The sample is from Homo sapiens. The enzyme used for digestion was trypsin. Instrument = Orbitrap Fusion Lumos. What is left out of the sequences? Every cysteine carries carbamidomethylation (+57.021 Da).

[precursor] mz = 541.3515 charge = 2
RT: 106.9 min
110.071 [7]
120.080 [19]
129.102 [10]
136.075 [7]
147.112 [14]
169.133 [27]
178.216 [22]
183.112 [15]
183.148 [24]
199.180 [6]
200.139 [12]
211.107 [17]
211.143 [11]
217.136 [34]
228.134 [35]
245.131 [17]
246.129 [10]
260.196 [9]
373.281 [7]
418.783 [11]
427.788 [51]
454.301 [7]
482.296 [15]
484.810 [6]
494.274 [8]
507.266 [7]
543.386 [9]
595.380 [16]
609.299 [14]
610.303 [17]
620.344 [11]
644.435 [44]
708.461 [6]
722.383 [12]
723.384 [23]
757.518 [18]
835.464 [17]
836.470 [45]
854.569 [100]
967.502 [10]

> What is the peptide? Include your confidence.
INPLTGIILK (prob. 99%)

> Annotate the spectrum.
129.10 = y(1)-H2O | 147.11 = y(1) | 183.15 = internal-PL-CO | 200.14 = a(2) | 211.11 = b(2)-NH3 | 211.14 = internal-PL | 228.13 = b(2) | 260.20 = y(2) | 373.28 = y(3) | 418.78 = y(8)-H2O++ | 427.79 = y(8)++ | 482.30 = internal-PLTGI | 484.81 = y(9)++ | 543.39 = y(5) | 595.38 = internal-PLTGII | 644.44 = y(6) | 757.52 = y(7) | 854.57 = y(8)